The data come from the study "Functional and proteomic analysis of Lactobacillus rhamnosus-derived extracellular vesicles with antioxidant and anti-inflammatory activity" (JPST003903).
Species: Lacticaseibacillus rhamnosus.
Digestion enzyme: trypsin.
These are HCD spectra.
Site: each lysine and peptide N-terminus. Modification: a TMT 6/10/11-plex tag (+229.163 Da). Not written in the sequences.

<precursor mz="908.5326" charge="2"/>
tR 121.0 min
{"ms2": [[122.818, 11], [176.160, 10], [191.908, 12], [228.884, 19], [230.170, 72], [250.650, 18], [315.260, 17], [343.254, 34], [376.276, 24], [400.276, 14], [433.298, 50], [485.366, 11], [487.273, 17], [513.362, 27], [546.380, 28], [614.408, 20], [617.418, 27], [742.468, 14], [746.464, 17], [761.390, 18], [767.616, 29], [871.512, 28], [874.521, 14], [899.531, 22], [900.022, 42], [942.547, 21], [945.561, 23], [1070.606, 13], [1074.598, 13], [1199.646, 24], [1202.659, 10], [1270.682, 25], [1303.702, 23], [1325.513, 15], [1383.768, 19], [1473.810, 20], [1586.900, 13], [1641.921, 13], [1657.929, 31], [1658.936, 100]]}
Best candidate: LGLTQEAQEALGK - high
PTMs: only the fixed ones
Chemical formula: C74[13C]8H140N18[15N]2O25
Calculated monoisotopic mass: 1815.0508 Da
Backbone bonds with an ion: 12 of 12
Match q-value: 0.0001
Observed mass: 1815.051 Da
Order not shown by the fragments: none
Fragment annotation:
376.28: y1+ +K
433.30: y2+ +G
546.38: y3+ +L
617.42: y4+ +A
746.46: y5+ +E
874.52: y6+ +Q
945.56: y7+ +A
1074.60: y8+ +E
1202.66: y9+ +Q
1303.70: y10+ +T
1473.81: y12+ +GL
343.25: b1+ +L
400.28: b2+ +G
513.36: b3+ +L
614.41: b4+ +T
742.47: b5+ +Q
871.51: b6+ +E
942.55: b7+ +A
1070.61: b8+ +Q
1199.65: b9+ +E
1270.68: b10+ +A
1383.77: b11+ +L
315.26: a1+
485.37: a3+
899.53: precursor-H2O++
900.02: precursor-NH3++
230.17: intact tag